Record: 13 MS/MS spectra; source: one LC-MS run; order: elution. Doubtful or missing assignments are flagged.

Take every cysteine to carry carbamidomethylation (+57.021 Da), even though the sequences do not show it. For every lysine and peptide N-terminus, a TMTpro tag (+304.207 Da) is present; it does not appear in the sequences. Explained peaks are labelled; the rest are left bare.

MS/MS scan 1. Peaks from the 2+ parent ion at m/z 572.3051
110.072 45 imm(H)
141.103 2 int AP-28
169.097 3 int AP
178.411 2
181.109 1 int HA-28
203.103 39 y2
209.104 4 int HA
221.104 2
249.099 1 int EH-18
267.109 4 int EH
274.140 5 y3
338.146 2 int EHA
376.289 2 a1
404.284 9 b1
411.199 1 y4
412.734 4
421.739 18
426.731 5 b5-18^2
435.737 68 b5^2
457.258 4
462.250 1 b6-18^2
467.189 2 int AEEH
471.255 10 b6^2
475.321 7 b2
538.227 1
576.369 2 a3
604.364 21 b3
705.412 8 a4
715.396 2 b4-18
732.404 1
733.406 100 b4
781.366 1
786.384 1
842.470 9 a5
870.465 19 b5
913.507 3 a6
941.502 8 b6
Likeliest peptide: VAEEHAPS (high)
Calculated mass: 1142.5892 Da
Cleavages seen: 6 of 7
Source protein: 26S proteasome regulatory subunit 4 (PSMC1, P62191)
Residues: 273-280
Order not shown by the fragments: P7-S8

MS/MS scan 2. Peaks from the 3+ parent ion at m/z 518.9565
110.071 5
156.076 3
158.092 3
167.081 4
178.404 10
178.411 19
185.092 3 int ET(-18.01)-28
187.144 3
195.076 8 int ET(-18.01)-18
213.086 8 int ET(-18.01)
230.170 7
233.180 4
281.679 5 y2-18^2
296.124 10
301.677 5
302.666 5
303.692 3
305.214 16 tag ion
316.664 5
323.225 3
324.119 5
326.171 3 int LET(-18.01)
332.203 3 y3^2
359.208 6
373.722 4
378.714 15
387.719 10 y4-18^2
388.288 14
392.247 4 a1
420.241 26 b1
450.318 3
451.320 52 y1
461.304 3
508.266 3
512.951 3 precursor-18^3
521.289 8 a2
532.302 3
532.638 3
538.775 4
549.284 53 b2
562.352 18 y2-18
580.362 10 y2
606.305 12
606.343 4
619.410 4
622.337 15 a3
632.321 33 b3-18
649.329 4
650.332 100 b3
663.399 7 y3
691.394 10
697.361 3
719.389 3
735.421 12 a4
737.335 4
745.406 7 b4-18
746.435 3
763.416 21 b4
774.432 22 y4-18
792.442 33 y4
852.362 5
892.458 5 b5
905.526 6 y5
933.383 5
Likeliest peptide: DETLET(-18.01)EK (moderate) / DETLETE(-18.01)K (very low)
Source protein: Alpha-centractin (ACTR1A, P61163)
Residues: 231-238

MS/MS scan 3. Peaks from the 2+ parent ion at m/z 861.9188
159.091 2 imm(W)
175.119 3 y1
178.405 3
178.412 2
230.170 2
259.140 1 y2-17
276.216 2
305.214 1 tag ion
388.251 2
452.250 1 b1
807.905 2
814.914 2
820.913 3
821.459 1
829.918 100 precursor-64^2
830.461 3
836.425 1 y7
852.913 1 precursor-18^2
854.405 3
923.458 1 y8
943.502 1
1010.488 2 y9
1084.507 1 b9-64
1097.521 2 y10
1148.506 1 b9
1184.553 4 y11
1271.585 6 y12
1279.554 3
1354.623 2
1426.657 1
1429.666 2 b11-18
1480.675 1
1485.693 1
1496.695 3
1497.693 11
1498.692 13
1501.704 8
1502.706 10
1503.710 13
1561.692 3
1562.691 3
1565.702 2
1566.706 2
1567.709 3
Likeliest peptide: M(+15.99)SSSSSSSSWLTR (high)
Calculated mass: 1721.8215 Da
Cleavages seen: 8 of 12
Source protein: Emerin (EMD, P50402)
Residues: 191-203
Order not shown by the fragments: W10-T12

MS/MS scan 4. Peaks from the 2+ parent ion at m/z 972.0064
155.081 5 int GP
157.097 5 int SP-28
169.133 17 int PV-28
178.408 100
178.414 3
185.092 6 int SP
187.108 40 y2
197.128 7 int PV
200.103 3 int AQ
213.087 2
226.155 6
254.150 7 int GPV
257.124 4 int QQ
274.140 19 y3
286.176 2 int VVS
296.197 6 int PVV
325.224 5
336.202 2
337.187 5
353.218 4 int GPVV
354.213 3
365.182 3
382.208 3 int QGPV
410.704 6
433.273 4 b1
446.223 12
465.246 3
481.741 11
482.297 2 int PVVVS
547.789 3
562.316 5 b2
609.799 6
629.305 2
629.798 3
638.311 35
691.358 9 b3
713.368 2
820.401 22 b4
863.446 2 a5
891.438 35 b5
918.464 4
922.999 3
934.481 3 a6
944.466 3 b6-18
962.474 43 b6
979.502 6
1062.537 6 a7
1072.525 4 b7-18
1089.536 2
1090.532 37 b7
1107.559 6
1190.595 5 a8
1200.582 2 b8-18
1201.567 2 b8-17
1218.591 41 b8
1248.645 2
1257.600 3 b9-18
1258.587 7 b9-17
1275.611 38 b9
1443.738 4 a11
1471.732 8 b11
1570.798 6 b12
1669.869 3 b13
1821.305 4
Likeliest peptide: QEEEAAQQGPVVVSPA (very high)
Calculated mass: 1941.9968 Da
Cleavages seen: 13 of 15
Source protein: Sperm-associated antigen 7 (SPAG7, O75391)
Residues: 145-160
Order not shown by the fragments: P10-V11, P15-A16

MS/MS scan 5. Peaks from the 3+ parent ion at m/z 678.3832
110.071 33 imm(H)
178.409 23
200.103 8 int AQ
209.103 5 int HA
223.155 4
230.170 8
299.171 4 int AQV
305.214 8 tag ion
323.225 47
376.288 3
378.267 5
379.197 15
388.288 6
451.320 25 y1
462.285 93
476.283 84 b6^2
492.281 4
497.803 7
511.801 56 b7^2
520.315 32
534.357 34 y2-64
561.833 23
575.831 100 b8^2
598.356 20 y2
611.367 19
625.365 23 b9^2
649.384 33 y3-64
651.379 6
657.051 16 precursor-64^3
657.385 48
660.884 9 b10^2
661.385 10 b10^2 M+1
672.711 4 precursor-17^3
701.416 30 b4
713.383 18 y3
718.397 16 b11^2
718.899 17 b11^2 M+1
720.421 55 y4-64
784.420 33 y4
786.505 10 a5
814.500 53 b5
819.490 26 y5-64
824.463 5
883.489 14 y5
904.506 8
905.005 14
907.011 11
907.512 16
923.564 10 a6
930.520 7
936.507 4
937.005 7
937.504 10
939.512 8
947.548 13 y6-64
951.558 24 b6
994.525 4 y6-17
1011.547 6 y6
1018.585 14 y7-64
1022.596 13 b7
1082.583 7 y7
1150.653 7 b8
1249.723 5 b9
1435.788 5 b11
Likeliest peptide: Q(-17.03)IATLHAQVADM(+15.99)K (moderate)

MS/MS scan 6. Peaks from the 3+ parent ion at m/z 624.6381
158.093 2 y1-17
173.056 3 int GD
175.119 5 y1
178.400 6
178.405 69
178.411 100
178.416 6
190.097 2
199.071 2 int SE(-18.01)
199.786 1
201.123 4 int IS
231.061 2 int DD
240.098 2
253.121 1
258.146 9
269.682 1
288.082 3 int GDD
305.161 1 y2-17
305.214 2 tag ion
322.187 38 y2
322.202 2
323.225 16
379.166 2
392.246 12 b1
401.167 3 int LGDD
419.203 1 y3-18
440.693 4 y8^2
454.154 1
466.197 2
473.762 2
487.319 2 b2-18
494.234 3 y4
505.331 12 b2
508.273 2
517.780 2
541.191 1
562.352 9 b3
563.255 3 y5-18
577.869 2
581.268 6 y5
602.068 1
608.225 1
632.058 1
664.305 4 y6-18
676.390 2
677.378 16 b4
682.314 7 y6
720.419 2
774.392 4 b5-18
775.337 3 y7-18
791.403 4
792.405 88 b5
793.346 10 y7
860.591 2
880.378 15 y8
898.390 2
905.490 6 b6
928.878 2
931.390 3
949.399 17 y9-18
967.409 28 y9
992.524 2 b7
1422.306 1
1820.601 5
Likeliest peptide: SLGDDISSE(-18.01)TSGDFR (moderate) / SLGDDISSET(-18.01)SGDFR (very low)
Source protein: Annexin A3 (ANXA3, P12429)
Residues: 139-153

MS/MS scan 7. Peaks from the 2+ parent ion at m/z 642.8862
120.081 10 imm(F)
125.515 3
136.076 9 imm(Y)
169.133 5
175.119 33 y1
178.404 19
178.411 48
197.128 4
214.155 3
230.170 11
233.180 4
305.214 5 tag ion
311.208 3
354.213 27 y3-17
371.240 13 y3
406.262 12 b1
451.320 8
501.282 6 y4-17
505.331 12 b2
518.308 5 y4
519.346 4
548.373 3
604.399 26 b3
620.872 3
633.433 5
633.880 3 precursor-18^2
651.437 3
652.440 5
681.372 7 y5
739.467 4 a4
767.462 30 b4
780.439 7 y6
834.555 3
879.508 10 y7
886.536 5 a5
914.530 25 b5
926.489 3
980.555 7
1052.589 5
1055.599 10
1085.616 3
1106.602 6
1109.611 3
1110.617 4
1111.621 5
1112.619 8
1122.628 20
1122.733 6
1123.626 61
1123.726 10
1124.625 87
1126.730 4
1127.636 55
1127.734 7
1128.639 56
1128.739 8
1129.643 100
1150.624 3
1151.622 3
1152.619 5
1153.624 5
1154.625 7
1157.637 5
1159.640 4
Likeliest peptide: TVVYFPVR (very high)
Calculated mass: 1283.7562 Da
Cleavages seen: 6 of 7
Source protein: Glutathione S-transferase P (GSTP1, P09211)
Residues: 5-12
Order not shown by the fragments: P6-V7

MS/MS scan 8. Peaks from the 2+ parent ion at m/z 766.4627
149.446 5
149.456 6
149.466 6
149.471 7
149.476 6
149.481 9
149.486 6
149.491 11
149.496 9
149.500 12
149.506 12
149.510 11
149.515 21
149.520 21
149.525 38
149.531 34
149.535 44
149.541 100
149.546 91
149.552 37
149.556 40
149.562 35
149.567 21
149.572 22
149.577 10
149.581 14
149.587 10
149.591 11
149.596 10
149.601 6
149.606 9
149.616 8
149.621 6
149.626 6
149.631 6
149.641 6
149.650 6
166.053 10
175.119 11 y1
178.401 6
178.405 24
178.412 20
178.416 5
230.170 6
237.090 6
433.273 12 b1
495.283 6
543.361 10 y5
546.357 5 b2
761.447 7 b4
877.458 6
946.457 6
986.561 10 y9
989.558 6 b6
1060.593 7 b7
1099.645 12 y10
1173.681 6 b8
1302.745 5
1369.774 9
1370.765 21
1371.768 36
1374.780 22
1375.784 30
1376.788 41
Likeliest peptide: QITNVEALIAR (moderate)

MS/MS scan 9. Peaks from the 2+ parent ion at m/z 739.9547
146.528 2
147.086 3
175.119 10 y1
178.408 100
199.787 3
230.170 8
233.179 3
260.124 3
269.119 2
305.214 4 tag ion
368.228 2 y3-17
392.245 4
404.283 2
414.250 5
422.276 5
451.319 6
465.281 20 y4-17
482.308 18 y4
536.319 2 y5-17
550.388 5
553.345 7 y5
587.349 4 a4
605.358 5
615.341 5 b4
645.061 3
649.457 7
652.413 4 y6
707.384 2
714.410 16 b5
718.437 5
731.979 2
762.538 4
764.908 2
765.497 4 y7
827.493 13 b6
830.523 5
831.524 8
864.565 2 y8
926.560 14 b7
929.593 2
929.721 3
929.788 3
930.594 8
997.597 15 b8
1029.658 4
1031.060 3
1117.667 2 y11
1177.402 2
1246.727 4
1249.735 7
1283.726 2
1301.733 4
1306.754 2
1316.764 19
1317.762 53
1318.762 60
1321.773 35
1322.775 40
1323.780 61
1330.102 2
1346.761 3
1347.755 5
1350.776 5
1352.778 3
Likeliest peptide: GD(-18.01)GVVLVAPPLR (high)
Calculated mass: 1477.8941 Da
Cleavages seen: 7 of 11
Source protein: U6 snRNA-associated Sm-like protein LSm3 (LSM3, P62310)
Residues: 89-100
Order not shown by the fragments: D2-V4, P9-L11

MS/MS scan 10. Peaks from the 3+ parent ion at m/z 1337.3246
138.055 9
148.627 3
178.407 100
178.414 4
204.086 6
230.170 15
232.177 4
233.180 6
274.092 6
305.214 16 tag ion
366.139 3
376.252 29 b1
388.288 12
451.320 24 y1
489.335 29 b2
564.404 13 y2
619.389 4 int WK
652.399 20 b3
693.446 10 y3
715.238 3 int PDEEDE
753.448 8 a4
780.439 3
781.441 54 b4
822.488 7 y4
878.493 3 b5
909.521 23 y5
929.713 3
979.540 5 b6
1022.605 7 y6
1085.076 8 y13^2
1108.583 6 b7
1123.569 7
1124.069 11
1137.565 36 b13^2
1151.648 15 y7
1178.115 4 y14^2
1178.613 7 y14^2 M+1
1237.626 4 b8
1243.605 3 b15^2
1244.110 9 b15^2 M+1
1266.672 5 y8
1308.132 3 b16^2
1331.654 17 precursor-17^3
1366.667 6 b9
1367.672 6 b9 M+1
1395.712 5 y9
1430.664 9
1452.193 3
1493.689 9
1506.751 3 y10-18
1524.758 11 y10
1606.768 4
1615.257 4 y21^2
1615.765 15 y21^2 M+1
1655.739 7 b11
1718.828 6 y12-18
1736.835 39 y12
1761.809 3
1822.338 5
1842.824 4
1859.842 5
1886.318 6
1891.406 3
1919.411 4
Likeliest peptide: AIYEPTEEECEWKPDEEDEISEELK (very high)
Calculated mass: 4008.9496 Da
Cleavages seen: 22 of 24
Source protein: Nucleosome assembly protein 1-like 1 (NAP1L1, P55209)
Residues: 123-147
Order not shown by the fragments: C10-E11, P14-D15

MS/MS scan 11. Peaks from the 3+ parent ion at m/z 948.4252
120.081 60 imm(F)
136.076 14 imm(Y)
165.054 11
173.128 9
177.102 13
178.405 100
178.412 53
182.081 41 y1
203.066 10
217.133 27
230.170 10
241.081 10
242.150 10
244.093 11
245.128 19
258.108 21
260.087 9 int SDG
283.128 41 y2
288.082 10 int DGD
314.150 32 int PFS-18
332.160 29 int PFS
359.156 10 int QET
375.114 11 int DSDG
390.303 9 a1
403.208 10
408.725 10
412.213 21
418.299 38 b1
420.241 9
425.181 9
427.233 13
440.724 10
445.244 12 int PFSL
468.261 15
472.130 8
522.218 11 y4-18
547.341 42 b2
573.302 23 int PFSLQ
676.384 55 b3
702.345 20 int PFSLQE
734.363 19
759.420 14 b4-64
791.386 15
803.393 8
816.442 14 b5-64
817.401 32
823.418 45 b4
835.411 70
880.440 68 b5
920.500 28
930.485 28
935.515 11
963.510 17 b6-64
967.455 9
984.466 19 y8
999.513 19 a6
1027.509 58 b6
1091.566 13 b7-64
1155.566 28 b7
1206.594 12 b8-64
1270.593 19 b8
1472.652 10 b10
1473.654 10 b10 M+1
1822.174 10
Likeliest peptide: LEEM(+15.99)GFQDSDGDSQPFSLQETY (very high)
Calculated mass: 2842.2452 Da
Cleavages seen: 12 of 21
Source protein: Septin-8 (SEPTIN8, Q92599)
Residues: 305-326
Order not shown by the fragments: S9-D10, G11-Q14, P15-E20

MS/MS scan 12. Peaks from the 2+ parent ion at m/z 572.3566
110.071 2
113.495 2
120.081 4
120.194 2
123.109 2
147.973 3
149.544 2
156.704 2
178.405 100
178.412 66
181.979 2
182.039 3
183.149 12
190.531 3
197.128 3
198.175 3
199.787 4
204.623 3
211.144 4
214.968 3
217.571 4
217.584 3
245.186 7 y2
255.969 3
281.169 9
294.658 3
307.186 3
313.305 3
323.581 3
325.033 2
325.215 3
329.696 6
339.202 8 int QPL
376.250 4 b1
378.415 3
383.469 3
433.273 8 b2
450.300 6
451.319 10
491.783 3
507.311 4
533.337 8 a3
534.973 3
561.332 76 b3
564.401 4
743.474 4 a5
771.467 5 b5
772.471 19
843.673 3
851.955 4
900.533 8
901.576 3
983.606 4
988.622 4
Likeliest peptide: AGQPLQLL (high)
Calculated mass: 1142.6984 Da
Cleavages seen: 5 of 7
Source protein: 3-mercaptopyruvate sulfurtransferase (MPST, P25325)
Residues: 25-32
Order not shown by the fragments: P4-L5

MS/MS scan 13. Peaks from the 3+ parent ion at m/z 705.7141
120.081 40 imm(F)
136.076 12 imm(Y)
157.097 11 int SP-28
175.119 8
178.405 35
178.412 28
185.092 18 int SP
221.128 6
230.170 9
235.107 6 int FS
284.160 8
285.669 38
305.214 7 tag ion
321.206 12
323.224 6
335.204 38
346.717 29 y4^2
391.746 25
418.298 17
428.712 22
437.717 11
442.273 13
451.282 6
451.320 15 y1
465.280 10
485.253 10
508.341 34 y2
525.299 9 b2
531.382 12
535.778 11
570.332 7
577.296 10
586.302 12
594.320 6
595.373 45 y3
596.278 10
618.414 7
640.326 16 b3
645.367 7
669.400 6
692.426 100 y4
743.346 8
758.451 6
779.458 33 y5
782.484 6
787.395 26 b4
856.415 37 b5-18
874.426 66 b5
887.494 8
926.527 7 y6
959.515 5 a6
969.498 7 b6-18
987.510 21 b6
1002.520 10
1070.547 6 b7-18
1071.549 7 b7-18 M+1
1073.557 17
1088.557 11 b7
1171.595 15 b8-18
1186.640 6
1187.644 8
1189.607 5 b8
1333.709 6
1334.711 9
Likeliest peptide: GYS(+27.99)FSLTTFSPSGK (high)
Calculated mass: 2114.1181 Da
Cleavages seen: 12 of 13
Source protein: Proteasome subunit alpha type-2 (PSMA2, P25787)
Residues: 5-18
Order not shown by the fragments: G1-Y2

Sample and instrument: Sample origin: Homo sapiens. Sample details: strain: HCT116; material: cell lysate; extract: soluble fraction after 48-58 °C heat gradient; multiplexed treatments: water control, O-acetyl-ADP-ribose, ADP-ribose, nicotinamide, NAD, AMP (1 mM each). Cleavage enzyme: trypsin. The instrument was Orbitrap Fusion Lumos, and the fragmentation method was HCD.